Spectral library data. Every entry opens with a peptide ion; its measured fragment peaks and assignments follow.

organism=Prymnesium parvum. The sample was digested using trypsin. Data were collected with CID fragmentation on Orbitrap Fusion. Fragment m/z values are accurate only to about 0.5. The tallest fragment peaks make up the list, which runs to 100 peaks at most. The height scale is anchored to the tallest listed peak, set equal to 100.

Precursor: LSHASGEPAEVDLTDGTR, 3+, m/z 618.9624
[
185.18 / 6%
226.07 / 5%
244.11 / 34%
253.28 / 6%
271.17 / 6%
298.13 / 12%
299.22 / 6%
315.15 / 9% y3-H2O+
333.21 / 14% y3+
357.24 / 23%
360.28 / 10%
370.11 / 7%
370.43 / 6%
384.06 / 5%
390.73 / 6%
416.21 / 8%
438.24 / 9%
438.81 / 7%
439.22 / 14%
440.34 / 6%
448.25 / 30% y4+
449.18 / 11% y4+ M+1
455.38 / 18%
473.22 / 8%
483.29 / 55%
484.21 / 5%
490.28 / 40% b10++
490.92 / 19%
526.17 / 6%
526.85 / 6%
527.22 / 57%
527.67 / 6%
539.33 / 8%
539.76 / 14% b11++
540.27 / 22%
540.82 / 9%
542.97 / 6%
543.36 / 5%
546.26 / 6%
548.84 / 6%
549.31 / 43% y5+
550.09 / 9%
550.47 / 11%
552.13 / 8%
555.29 / 12%
570.67 / 8%
571.48 / 9%
575.26 / 10%
576.34 / 8%
584.19 / 8%
584.60 / 9%
587.26 / 19% y11++
587.79 / 14%
588.21 / 6%
594.78 / 5%
596.30 / 46%
597.22 / 12%
597.81 / 39%
601.36 / 41%
601.83 / 10%
602.26 / 22%
607.24 / 6%
608.37 / 6%
610.41 / 68%
613.00 / 13% precursor-H2O+++
613.35 / 7%
625.36 / 6%
642.43 / 32%
651.22 / 5%
653.72 / 7%
654.25 / 27% b13++ or a7+
662.23 / 9% y6+
663.29 / 6%
682.38 / 11% b7+
704.38 / 15% b14++
704.85 / 17%
705.35 / 8%
754.85 / 8%
755.42 / 100%
756.27 / 6%
756.59 / 7%
759.41 / 7%
762.32 / 12%
777.43 / 42% y7+
778.43 / 26% y7+ M+1
779.37 / 6%
805.85 / 7%
807.76 / 8%
841.29 / 7%
850.47 / 9% b9+
876.47 / 11% y8+
877.36 / 7% y8+ M+1
883.53 / 11%
905.53 / 5%
940.54 / 35%
979.52 / 10% b10+
980.46 / 15%
1034.64 / 8%
1053.61 / 20%
1091.55 / 9%
]
Estimated confidence: very strong

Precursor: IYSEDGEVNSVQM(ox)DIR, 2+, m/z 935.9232
[
274.08 / 3%
288.22 / 8% y2+
292.98 / 3%
294.06 / 3%
302.20 / 3%
314.37 / 3%
401.36 / 3%
403.19 / 10% y3+
430.17 / 5%
448.27 / 100%
448.72 / 5%
476.33 / 6%
489.23 / 14%
529.14 / 3%
536.20 / 3%
549.91 / 3%
550.35 / 8% y4+
550.66 / 3%
559.39 / 10%
577.27 / 7%
608.34 / 4% b5+
614.36 / 7%
617.50 / 3%
675.13 / 2%
678.29 / 27% y5+
679.53 / 6%
702.21 / 3%
736.56 / 4%
748.88 / 6%
749.67 / 2%
776.25 / 4% b7-H2O+
777.42 / 9% y6+
780.12 / 3%
781.22 / 3%
788.85 / 4%
794.29 / 4% b7+
797.86 / 3%
798.40 / 7%
818.01 / 3%
828.30 / 2%
842.43 / 4%
846.45 / 3% y7-H2O+
859.69 / 4%
864.48 / 9% y7+
865.32 / 7%
866.44 / 6%
873.43 / 4%
874.30 / 3%
875.34 / 7% b8-H2O+
886.64 / 2%
887.66 / 3%
888.20 / 3%
891.29 / 2%
893.09 / 4%
893.40 / 7% b8+
894.28 / 6%
895.23 / 6%
900.51 / 3%
903.93 / 7%
905.64 / 3%
908.73 / 7%
910.37 / 2%
914.28 / 3%
918.08 / 7%
918.59 / 25%
926.82 / 18% precursor-H2O++
927.35 / 15%
927.89 / 2%
970.27 / 3%
978.47 / 28% y8+
979.34 / 5% y8+ M+1
1007.33 / 4% b9+
1007.74 / 4%
1060.61 / 3% y9-NH3+
1070.86 / 3%
1077.66 / 15% y9+
1078.54 / 5% y9+ M+1
1095.44 / 2%
1102.92 / 2%
1117.12 / 3%
1118.34 / 3%
1175.51 / 8% b11-H2O+
1176.32 / 2% b11-H2O+ M+1
1176.64 / 2%
1193.50 / 9% b11+
1206.48 / 5% y10+
1225.40 / 3%
1263.36 / 8% y11+
1263.71 / 7%
1264.47 / 10%
1286.67 / 4%
1303.64 / 4% b12-H2O+
1321.54 / 4% b12+
1327.52 / 3%
1450.73 / 5% b13-H2O+
1451.82 / 2% b13-H2O+ M+1
1544.67 / 4%
1678.90 / 3%
1696.85 / 3% b15+
1697.73 / 3% b15+ M+1
]
Estimated confidence: very strong

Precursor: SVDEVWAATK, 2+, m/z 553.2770
[
159.07 / 12%
171.14 / 2%
175.12 / 1%
187.17 / 21% b2+
199.25 / 1%
234.11 / 1%
244.14 / 2%
245.11 / 3%
248.20 / 9% y2+
262.15 / 2%
302.21 / 8%
319.28 / 10% y3+
325.04 / 2%
344.18 / 4%
364.28 / 1%
372.14 / 2%
390.30 / 12% y4+
402.19 / 1%
403.04 / 2%
404.20 / 1%
405.29 / 1%
413.27 / 2% b4-H2O+
414.17 / 2% b4-NH3+
420.16 / 1%
421.28 / 1%
424.58 / 1%
431.13 / 10% b4+
440.33 / 2%
454.33 / 1%
458.32 / 1%
460.24 / 4% y8++
467.79 / 1%
475.27 / 2%
477.19 / 3%
484.33 / 1%
486.89 / 2%
489.12 / 1%
494.21 / 1%
500.56 / 1%
502.28 / 5% a5+
503.79 / 1%
504.27 / 2%
512.32 / 11% b5-H2O+
517.06 / 2%
521.22 / 2%
521.58 / 1%
525.24 / 1%
526.26 / 1%
526.84 / 2%
530.21 / 19% b5+
531.16 / 2% b5+ M+1
534.80 / 1%
535.26 / 5%
535.60 / 1%
536.12 / 5%
540.85 / 1%
541.24 / 1%
542.99 / 3%
543.77 / 7%
544.26 / 21% precursor-H2O++
544.70 / 3%
545.13 / 1%
546.23 / 2%
547.44 / 1%
558.26 / 1%
567.22 / 1%
576.37 / 41% y5+
588.28 / 1%
590.33 / 2%
629.33 / 3%
632.62 / 1%
644.77 / 1%
647.39 / 1%
668.72 / 2%
675.42 / 15% y6+
698.33 / 4% b6-H2O+
703.48 / 1%
705.30 / 1%
708.33 / 1%
708.87 / 5%
716.37 / 8% b6+
729.79 / 2%
773.50 / 1%
787.34 / 5%
788.15 / 1%
803.25 / 2%
804.44 / 8% y7+
822.36 / 1%
840.39 / 3% b8-H2O+
858.38 / 7% b8+
859.25 / 1% b8+ M+1
901.49 / 3% y8-H2O+
907.53 / 8%
919.45 / 100% y8+
920.39 / 2% y8+ M+1
930.50 / 1%
959.39 / 7% b9+
]
Estimated confidence: very strong

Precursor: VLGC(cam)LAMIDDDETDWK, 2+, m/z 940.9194
[
316.24 / 4% y2-NH3+
331.13 / 7%
333.19 / 18% y2+
385.18 / 10%
402.18 / 8% a4+
430.30 / 10% b4+
448.32 / 8% y3+
452.18 / 4%
457.34 / 6%
470.24 / 4%
498.23 / 4%
501.23 / 6%
515.36 / 13% a5+
516.23 / 5%
523.31 / 8%
543.31 / 17% b5+
544.57 / 4%
549.23 / 12% y4+
569.28 / 9%
579.29 / 4%
584.42 / 4%
586.29 / 4% a6+
596.29 / 4% b6-H2O+
597.08 / 5%
614.34 / 27% b6+
615.40 / 7% b6+ M+1
632.44 / 5%
646.33 / 14%
655.42 / 4%
669.49 / 4%
678.25 / 5% y5+
681.84 / 4%
717.42 / 5% a7+
727.38 / 4% b7-H2O+
728.38 / 5%
745.38 / 47% b7+
746.22 / 8% b7+ M+1
767.41 / 4%
793.38 / 14% y6+
806.33 / 8% y13++
807.22 / 4%
813.60 / 4%
814.48 / 4%
815.50 / 4%
826.05 / 4%
830.49 / 9% a8+
834.89 / 11% y14++
835.26 / 7%
835.63 / 6%
840.33 / 5%
858.45 / 58% b8+
859.18 / 8%
859.54 / 8%
860.30 / 4%
876.71 / 4%
881.78 / 4%
891.41 / 4%
899.94 / 4%
905.35 / 5%
905.91 / 4%
908.38 / 31% y7+
909.30 / 8% y7+ M+1
922.80 / 5%
923.37 / 4%
923.90 / 5%
931.97 / 10% precursor-H2O++
932.38 / 17%
973.38 / 4% b9+
974.63 / 6%
1006.38 / 4% y8-NH3+
1022.92 / 5%
1023.41 / 100% y8+
1024.42 / 46% y8+ M+1
1080.47 / 4%
1088.44 / 4% b10+
1136.50 / 83% y9+
1137.17 / 6%
1137.60 / 29%
1176.60 / 6%
1200.18 / 4%
1267.55 / 81% y10+
1268.12 / 7%
1268.47 / 46%
1277.68 / 4%
1315.75 / 4%
1332.63 / 4% b12+
1338.19 / 4%
1338.58 / 56% y11+
1339.50 / 49% y11+ M+1
1390.61 / 4%
1433.44 / 3%
1434.66 / 4% y12-NH3+
1451.60 / 23% y12+
1452.25 / 5%
1452.64 / 9%
1548.67 / 18% b14+
1549.61 / 13% b14+ M+1
1668.69 / 7% y14+
1669.50 / 4% y14+ M+1
1734.69 / 7% b15+
]
Estimated confidence: very strong